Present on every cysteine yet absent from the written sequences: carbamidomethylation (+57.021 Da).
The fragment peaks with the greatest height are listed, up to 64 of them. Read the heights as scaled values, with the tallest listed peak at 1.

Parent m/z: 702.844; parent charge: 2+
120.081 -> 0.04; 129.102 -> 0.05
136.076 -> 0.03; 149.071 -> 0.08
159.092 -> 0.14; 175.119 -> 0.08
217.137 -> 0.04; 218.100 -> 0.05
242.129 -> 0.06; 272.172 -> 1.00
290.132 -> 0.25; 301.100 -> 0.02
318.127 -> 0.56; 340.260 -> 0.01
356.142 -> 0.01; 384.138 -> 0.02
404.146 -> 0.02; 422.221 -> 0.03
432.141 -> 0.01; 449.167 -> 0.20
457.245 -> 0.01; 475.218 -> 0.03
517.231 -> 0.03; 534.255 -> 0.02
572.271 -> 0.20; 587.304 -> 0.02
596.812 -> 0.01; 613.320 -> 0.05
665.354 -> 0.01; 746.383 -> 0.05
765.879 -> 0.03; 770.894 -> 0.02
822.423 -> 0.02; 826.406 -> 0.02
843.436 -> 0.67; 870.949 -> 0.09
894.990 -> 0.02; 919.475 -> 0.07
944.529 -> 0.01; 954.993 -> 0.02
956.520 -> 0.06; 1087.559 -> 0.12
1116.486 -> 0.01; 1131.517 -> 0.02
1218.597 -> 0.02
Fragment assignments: 136.076 [immonium Y], 159.092 [immonium W], 175.119 [y1], 272.172 [y2], 290.132 [a2], 318.127 [b2], 422.221 [y7++], 449.167 [b3], 457.245 [internal PPYV], 475.218 [internal PYVD], 572.271 [internal PPYVD], 746.383 [y6], 826.406 [y7-NH3], 843.436 [y7], 956.520 [y8], 1087.559 [y9], 1218.597 [y10]
Leading candidate: WMMIPPYVDPR, 0.99
Elemental formula: C66H97N15O15S2 | Calculated mass: 1403.6730 Da | Backbone bonds with an ion: 7 of 10 | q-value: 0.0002 | From protein: Protein PRRC2A (PRRC2A, P48634) | Location: 723-733 | Precursor neutral mass: 1403.673 Da | Residues the ladder does not order: P6-D9

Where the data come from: Taxonomy: Homo sapiens. enzyme=trypsin. Fragmentation | HCD.